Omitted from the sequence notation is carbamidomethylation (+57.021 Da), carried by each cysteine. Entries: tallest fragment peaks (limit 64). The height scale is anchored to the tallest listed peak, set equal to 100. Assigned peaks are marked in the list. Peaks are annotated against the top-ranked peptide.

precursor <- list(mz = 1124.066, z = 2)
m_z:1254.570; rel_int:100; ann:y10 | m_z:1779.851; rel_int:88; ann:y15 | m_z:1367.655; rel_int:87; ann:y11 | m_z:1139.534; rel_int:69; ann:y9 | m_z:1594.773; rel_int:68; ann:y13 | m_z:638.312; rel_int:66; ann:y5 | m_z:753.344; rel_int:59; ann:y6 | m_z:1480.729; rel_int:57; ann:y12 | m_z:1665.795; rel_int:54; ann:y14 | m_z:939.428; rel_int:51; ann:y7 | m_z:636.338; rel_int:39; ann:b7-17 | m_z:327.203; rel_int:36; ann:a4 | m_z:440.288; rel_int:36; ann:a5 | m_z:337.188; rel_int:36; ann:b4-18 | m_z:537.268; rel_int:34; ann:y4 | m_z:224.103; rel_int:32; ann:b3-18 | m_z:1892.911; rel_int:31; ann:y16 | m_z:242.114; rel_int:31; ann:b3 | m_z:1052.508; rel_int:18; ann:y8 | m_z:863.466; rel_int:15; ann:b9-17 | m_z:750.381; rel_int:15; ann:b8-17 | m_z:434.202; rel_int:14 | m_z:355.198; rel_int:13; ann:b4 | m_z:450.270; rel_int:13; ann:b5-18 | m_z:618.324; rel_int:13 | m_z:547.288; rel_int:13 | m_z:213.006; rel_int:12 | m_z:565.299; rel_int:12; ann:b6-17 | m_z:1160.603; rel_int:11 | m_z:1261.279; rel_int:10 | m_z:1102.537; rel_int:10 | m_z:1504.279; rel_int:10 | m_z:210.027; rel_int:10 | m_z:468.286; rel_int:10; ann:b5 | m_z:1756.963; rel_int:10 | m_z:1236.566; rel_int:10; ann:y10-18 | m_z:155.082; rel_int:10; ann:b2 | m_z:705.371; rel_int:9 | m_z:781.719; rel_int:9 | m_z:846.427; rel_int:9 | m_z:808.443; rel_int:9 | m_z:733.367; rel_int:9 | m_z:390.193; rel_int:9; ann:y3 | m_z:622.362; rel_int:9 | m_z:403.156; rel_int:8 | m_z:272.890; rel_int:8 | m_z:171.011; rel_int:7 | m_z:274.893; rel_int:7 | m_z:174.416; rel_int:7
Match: GPSLLNANLLDSLWDTFQN(deam)K [leaning, 70%]; alternatively GPSLLNANLLDSLWDTFQ(deam)NK [doubtful, 25%]
The fragments leave the site open.
Protein match: Collagen alpha-6(VI) chain (COL6A6, A6NMZ7)
Location: 1272-1291
Measured neutral mass: 2246.117 Da

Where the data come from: The origin of the sample is Homo sapiens. Sample conditions: material: lung tissue; clinical group: adjacent non-malignant lung tissue; method: nanoLC-MS/MS, Q Exactive Plus, data-dependent, label-free. The protease here was trypsin. Tandem mass spectra were obtained by HCD.